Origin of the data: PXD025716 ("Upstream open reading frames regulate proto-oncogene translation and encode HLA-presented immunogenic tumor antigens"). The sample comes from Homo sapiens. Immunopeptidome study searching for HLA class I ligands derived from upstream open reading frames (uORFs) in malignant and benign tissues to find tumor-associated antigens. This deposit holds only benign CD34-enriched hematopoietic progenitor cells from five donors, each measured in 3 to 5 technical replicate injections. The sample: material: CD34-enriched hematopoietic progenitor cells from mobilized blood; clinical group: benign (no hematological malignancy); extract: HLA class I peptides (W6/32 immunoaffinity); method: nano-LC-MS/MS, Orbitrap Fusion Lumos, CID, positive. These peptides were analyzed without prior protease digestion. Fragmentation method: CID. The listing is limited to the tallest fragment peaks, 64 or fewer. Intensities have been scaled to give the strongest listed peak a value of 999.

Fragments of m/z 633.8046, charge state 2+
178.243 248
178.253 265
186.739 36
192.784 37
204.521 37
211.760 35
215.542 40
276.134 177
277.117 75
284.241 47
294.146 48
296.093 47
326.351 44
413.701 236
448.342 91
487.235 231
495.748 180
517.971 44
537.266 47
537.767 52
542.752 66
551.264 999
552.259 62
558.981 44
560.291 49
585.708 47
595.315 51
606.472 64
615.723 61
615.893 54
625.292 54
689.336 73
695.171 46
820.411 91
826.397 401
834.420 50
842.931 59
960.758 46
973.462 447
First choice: RQFQEHFQF, very strong
Calculated mass: 1265.5942 Da | Backbone bonds with an ion: 5 of 8 | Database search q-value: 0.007 | Protein: Zinc finger CCCH domain-containing protein 7B (ZC3H7B, Q9UGR2) | Protein's organism: Homo sapiens | Neutral mass: 1265.595 Da | Order not fixed by the main ion series: R1-Q4
What each peak is: 294.15 = y2; 560.29 = b4; 689.34 = b5; 826.40 = b6; 413.70 = b6(2+); 973.46 = b7; 487.24 = b7(2+); 551.26 = b8(2+); 276.13 = y2-18; 277.12 = y2-17; 542.75 = b8-17(2+); 625.29 = parent-17(2+)